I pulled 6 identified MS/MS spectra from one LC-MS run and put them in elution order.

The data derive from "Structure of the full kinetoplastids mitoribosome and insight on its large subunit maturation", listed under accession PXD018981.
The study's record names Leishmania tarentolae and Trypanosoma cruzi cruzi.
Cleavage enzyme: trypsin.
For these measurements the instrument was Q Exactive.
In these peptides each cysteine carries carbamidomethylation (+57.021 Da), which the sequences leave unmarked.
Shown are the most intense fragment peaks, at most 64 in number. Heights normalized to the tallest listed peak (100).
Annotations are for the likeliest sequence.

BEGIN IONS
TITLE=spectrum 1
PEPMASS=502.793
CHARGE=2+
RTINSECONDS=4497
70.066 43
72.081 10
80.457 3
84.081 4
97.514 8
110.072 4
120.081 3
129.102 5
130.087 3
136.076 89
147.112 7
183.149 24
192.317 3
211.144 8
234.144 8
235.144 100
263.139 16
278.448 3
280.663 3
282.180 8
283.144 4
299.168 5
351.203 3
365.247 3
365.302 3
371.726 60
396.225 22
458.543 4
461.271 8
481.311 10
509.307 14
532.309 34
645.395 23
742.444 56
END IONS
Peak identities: 235.144: a2; 136.076: immonium Y; 371.726: y7(2+); 742.444: y7; 70.066: immonium P; 532.309: y5; 183.149: internal PL-CO; 645.395: y6; 396.225: internal PLAN; 263.139: b2; 509.307: internal PLANI; 72.081: immonium V; 234.144: y2; 461.271: y4; 282.180: internal PLA; 211.144: internal PL; 147.112: y1; 129.102: y1-H2O; 299.168: internal LAN; 84.081: immonium K-NH3; 130.087: y1-NH3
Possible peptides:
1. YVPLANISK, 0.99
Backbone bonds with an ion: 6 of 8

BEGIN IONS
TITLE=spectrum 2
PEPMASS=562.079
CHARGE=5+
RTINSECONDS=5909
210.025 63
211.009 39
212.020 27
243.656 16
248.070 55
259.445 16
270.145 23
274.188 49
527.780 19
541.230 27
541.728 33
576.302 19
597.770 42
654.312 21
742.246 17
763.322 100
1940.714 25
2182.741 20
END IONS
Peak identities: 274.188: y2; 597.770: b10(2+); 541.728: b9(2+)+i; 541.230: b9(2+); 654.312: b11(2+); 527.780: y9(2+); 576.302: y10(2+)
Possible peptides:
1. CHREPNATDLLFSNPPPKDEVDVR, 0.90
Backbone bonds with an ion: 6 of 23

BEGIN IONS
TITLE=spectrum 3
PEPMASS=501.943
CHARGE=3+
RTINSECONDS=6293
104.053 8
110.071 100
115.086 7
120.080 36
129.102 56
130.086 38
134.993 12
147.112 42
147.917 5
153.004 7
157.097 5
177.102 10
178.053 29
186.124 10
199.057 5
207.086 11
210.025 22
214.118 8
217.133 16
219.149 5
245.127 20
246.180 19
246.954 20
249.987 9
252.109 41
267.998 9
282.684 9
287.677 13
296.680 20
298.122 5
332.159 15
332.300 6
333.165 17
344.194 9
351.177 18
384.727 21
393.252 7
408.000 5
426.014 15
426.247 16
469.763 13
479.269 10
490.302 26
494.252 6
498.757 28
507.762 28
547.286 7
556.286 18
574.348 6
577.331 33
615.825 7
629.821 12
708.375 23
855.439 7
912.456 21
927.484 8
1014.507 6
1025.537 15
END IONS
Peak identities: 110.071: immonium H; 129.102: y1-H2O; 147.112: y1; 252.109: b2; 130.086: y1-NH3; 120.080: immonium F; 577.331: y5; 507.762: b9(2+); 498.757: b9-H2O(2+); 490.302: y4; 708.375: y6; 912.456: y8; 296.680: b5(2+); 245.127: internal PF; 246.180: y2; 351.177: b3; 556.286: b10(2+); 333.165: b3-H2O; 217.133: internal PF-CO; 1025.537: y9; 332.159: internal SPF; 287.677: b5-H2O(2+); 629.821: b11(2+); 479.269: b4; 186.124: internal NV-CO; 344.194: internal PFV; 104.053: immonium M; 214.118: internal NV; 927.484: b8; 855.439: y7; 547.286: b10-H2O(2+); 393.252: y3; 574.348: b5-H2O; 1014.507: b9
Possible peptides:
1. HNVKLGFMSPFVK, 0.99
Backbone bonds with an ion: 11 of 12

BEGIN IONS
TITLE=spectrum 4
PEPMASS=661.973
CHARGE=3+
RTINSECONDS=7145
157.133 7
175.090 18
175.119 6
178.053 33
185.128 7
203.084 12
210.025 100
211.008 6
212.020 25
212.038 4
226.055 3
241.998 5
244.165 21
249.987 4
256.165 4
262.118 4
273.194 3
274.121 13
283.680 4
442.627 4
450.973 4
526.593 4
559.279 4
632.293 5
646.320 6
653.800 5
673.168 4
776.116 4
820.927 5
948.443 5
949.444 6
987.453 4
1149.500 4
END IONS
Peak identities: 244.165: y2; 175.090: a2; 274.121: b3; 203.084: b2; 646.320: y5; 949.444: y8+i; 948.443: y8; 559.279: y4; 256.165: internal ALA
Possible peptides:
1. AMALAEFNSTSNTSWEPK, 0.90
Backbone bonds with an ion: 6 of 17

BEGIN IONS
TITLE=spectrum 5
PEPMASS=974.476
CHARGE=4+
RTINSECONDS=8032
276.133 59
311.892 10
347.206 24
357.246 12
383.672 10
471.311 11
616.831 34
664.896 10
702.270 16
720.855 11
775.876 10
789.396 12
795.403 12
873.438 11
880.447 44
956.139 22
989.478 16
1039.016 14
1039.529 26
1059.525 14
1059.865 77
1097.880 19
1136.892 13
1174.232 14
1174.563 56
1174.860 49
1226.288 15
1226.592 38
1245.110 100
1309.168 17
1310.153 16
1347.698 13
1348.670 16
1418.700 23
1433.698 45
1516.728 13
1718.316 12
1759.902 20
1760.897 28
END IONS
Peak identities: 1245.110: y21(2+); 276.133: b3; 1174.563: y30(3+)+i; 880.447: y15(2+); 616.831: y10(2+); 1760.897: y15+i; 1418.700: y12; 1759.902: y15; 1309.168: y22(2+); 702.270: b7-NH3; 1174.232: y30(3+); 1059.525: y27(3+); 1039.016: y18(2+); 1347.698: y11; 357.246: y3
Possible peptides:
1. FAGVDDNPTITFKPWETSEPLMADYGWQRGQLPK, 0.90
Backbone bonds with an ion: 11 of 33

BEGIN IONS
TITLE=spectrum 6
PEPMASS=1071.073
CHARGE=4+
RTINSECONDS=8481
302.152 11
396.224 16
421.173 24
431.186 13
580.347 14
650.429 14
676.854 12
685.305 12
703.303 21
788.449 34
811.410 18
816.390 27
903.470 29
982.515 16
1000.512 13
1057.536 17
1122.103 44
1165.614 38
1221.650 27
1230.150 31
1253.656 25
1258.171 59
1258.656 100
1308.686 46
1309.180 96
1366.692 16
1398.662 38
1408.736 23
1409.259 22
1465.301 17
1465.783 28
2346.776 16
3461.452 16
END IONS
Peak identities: 1309.180: y23(2+)+i; 1258.171: y22(2+); 1308.686: y23(2+); 1122.103: y19(2+); 1165.614: y20(2+); 788.449: y6; 903.470: y7; 1465.783: b15; 816.390: b8; 1253.656: b13; 421.173: b4; 1408.736: y25(2+); 703.303: b7; 811.410: y13(2+); 1465.301: y26(2+); 1057.536: b11; 396.224: internal PNAI; 982.515: b10-H2O; 580.347: internal PNAILA; 1000.512: b10; 685.305: b7-H2O
Possible peptides:
1. STMTPNAILAGPVVLSITGQSVPVVLNPYFVPDDTWGIRR, 0.90
Backbone bonds with an ion: 15 of 39